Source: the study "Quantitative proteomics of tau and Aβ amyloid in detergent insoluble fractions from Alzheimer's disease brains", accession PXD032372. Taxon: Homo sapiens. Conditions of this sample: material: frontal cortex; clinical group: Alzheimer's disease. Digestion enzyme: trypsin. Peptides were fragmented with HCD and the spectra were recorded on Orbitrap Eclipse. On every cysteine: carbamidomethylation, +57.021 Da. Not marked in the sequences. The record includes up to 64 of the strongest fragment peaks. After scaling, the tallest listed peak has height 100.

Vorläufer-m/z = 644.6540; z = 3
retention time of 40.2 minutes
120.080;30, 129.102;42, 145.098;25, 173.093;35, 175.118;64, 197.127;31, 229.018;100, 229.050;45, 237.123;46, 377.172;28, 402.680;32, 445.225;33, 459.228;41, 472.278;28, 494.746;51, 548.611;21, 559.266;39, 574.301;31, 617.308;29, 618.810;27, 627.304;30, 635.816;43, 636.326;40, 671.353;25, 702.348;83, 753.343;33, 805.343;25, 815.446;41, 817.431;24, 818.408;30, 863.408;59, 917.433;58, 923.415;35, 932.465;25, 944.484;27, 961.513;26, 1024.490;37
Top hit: VNHVHGCLAELQEQAAR - 90%
Mass error: -1.6 ppm | Matched intensity: 38% | Cleavages seen: 7 of 16 | Protein: Spectrin beta chain, non-erythrocytic 4 (SPTBN4, Q9H254) | Location: 619-635 | Stretches of unproven order: V1-C7, E13-A16
Labelled peaks: y1 175.12; b7^2 402.68; b8^2 459.23; b9^2 494.75; b10^2 559.27; y5 574.30; b6-NH3 627.30; y11-H2O^2 635.82; y6 702.35; y7 815.45; b8 917.43; y8 944.48